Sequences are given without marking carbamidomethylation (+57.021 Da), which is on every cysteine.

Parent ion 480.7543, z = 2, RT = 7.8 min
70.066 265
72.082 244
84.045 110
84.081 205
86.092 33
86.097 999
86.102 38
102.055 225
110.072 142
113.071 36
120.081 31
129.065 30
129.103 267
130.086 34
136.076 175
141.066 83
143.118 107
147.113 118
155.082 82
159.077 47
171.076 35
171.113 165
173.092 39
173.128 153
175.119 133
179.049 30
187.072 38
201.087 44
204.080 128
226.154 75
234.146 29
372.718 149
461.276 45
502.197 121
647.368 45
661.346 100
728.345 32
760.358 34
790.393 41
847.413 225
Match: LGEAESQVK (confidence 0.99)
Modified residues: none
Molecular formula: C40H69N11O16
Precursor mass error: +1.7 ppm
Explained intensity: 62%
Protein's organism: Myxococcus xanthus
Precursor neutral mass: 959.494 Da
Stretches of unproven order: A4-E5, S6-V8
Annotation: {"imm(V)": 72.08, "imm(E-18)": 84.05, "imm(K-17)": 84.08, "imm(L/I)": 86.10, "imm(E)": 102.06, "y1-18": 129.10, "y1-17": 130.09, "a2": 143.12, "y1": 147.11, "internal-GE-28": 159.08, "b2": 171.11, "internal-EA-28": 173.09, "internal-GE": 187.07, "internal-EA": 201.09, "y4": 461.28, "y6": 661.35, "y7": 790.39, "y8": 847.41}

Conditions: The analysed material came from Myxococcus xanthus DK 1622. The sample: strain: DK1622 derivative. The proteins had been digested by trypsin. Instrument of acquisition: Q Exactive.